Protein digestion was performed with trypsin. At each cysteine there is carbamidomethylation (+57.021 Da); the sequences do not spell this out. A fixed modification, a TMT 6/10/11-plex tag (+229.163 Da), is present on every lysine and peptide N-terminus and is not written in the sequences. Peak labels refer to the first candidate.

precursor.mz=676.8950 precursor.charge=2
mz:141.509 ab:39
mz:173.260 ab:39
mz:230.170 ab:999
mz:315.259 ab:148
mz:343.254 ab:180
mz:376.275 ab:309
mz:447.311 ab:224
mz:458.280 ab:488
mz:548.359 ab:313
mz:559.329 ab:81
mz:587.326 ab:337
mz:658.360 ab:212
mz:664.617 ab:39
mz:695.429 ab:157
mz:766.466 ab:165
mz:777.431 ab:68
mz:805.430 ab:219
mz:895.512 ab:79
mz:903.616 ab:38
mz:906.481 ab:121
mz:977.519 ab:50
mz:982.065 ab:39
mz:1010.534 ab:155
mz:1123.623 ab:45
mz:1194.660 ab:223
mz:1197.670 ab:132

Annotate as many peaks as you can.
230.170,cleaved tag
458.280,b2+
587.326,b3+
548.359,y3+
376.275,y1+
447.311,y2+
805.430,b5+
658.360,b4+
343.254,b1+
766.466,y5+
695.429,y4+
1010.534,y7+
315.259,a1+
906.481,b6+
559.329,a3+
895.512,y6+
777.431,a5+
977.519,b7+

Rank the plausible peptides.
1. LDEAFTAK [0.99]

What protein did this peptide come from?
Interleukin-1 receptor-associated kinase 4 (IRAK4, Q9NWZ3), residues 319 to 326.

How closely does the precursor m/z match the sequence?
The error is +0.1 ppm relative to the theoretical m/z of 676.8949.